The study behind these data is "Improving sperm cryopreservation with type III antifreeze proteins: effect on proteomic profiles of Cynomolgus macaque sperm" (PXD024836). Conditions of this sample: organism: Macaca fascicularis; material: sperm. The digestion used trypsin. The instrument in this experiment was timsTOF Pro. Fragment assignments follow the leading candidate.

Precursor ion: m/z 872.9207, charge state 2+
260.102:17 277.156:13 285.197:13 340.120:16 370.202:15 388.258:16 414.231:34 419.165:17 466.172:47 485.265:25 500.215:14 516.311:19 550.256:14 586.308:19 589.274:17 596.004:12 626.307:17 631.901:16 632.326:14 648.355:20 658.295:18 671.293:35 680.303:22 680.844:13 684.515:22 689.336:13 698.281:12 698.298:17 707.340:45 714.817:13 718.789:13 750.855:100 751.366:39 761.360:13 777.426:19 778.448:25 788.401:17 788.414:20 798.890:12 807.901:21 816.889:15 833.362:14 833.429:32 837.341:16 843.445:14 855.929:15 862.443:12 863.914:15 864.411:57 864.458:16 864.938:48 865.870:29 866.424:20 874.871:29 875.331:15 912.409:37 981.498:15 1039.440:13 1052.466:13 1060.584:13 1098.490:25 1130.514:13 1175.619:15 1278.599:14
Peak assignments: y4 = 388.26, y6 = 516.31, y8 = 833.43, y13++ = 707.34, y14++ = 750.86, b6 = 698.30, b8 = 912.41, b9 = 1098.49, b13++ = 714.82, y15-NH3++ = 798.89, precursor-H2O++ = 863.91, precursor-NH3++ = 864.41, internal MAG = 260.10, internal SHD = 340.12
Putative IDs:
#1 MLSHDNITWMAGAVAK (confidence 0.99)
Precursor error: -9.6 ppm
Intensity explained: 31%
Backbone bonds with an ion: 8 of 15
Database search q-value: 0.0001
Neutral mass: 1743.827 Da